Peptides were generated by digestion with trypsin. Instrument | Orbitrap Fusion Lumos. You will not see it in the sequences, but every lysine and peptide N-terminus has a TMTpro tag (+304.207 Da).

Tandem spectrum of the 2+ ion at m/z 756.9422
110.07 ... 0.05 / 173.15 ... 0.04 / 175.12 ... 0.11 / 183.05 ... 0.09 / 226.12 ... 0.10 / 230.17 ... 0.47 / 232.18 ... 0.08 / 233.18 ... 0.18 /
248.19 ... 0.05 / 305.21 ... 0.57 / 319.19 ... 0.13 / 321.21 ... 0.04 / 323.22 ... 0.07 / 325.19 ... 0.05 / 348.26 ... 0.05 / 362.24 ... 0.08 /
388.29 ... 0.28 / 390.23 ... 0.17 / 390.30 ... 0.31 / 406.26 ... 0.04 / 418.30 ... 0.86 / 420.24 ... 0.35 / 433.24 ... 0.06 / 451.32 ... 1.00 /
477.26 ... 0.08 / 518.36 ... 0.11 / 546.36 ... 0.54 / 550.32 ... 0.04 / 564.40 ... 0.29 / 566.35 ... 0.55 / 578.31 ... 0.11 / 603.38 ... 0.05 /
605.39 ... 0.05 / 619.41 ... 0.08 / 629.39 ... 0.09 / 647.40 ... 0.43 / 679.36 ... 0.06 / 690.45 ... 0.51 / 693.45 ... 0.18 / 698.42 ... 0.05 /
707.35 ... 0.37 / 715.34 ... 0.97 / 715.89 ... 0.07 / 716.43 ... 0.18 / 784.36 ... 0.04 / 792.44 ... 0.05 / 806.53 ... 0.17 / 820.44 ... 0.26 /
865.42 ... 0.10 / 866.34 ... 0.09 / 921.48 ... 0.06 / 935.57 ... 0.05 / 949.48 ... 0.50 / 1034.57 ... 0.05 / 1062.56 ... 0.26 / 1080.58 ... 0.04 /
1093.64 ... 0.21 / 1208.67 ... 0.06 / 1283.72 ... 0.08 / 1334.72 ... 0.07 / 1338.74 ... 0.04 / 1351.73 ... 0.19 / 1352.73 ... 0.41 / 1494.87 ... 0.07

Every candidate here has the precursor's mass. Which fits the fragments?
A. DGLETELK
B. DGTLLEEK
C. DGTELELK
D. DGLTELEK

(C)

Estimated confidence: 99%
Fragment ions:
mz,ion
451.32,y_1 +K
564.40,y_2 +L
693.45,y_3 +E
806.53,y_4 +L
935.57,y_5 +E
1093.64,y_7 +GT
420.24,b_1 +D
477.26,b_2 +G
578.31,b_3 +T
707.35,b_4 +E
820.44,b_5 +L
949.48,b_6 +E
1062.56,b_7 +L
550.32,a_3
679.36,a_4
792.44,a_5
921.48,a_6
1034.57,a_7
305.21,cleaved tag